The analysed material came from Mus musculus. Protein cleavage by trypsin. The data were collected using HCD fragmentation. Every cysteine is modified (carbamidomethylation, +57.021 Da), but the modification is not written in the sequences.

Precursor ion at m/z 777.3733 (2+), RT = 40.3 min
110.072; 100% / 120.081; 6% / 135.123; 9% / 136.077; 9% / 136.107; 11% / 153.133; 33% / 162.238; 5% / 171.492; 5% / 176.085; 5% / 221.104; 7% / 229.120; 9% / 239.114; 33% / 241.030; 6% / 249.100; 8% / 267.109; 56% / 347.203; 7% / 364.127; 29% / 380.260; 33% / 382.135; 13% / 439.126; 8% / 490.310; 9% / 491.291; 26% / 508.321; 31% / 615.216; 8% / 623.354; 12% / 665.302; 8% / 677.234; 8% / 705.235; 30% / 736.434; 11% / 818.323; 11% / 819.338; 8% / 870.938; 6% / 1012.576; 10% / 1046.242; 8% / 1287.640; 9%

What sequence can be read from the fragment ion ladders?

Since the precursor at m/z 777.3733 has charge 2+, its neutral mass is 1552.732 Da.

y ladder, starting at 19.018 for water plus a proton, read from the C-terminus:
y1 153.133: +134.115 = K(+6.02)
y 380.260: +227.127 = tentatively A + R, or L/I + N, or Q + V, order unknown
y 508.321: +128.061 = Q
y 623.354: +115.033 = D
y 736.434: +113.080 = L/I
y 1012.576: +276.142 = tentatively L/I + Y, order unknown
y 1287.640: +275.064 = tentatively C(+57.02) + D, order unknown
From the last y ion to the intact peptide (MH+): 266.10 = tentatively E + H, order unknown

b series | from N-terminus | start H+ (1.007):
b2 267.109: +266.102 = tentatively E + H, order unknown
b3 382.135: +115.026 = D
b5 705.235: +323.100 = tentatively C(+57.02) + Y, order unknown
b6 818.323: +113.088 = L/I

The complement of y 1012.576 lies 160.04 from b 382.135: C(+57.02)
The complement of y 1012.576 lies 163.06 from b 705.235: Y

Putting the steps together: [266.102]DCYLLDQ[227.127]K[Label:13C(6)]. This is not a full sequence. Each L may be isoleucine.

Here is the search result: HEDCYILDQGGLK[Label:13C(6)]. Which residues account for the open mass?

Gap 266.102 -> HE (266.102)
Gap 227.127 -> GGL (227.127)
Whole peptide: calculated 1552.729 Da, measured 1552.732.

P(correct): 0.99
Explained peaks: Imm-H at 110.072, b2 at 267.109, y4 at 380.260, a2 at 239.114, y1 at 153.133, y5 at 508.321, b5 at 705.235, b3-H2O at 364.127, y5-NH3 at 491.291, b3 at 382.135, y6 at 623.354, y7 at 736.434, y1-NH3 at 136.107, b6 at 818.323, y9 at 1012.576, Imm-Y at 136.077, internal LD at 229.120, y1-H2O at 135.123, y11 at 1287.640, a5 at 677.234, b2-H2O at 249.100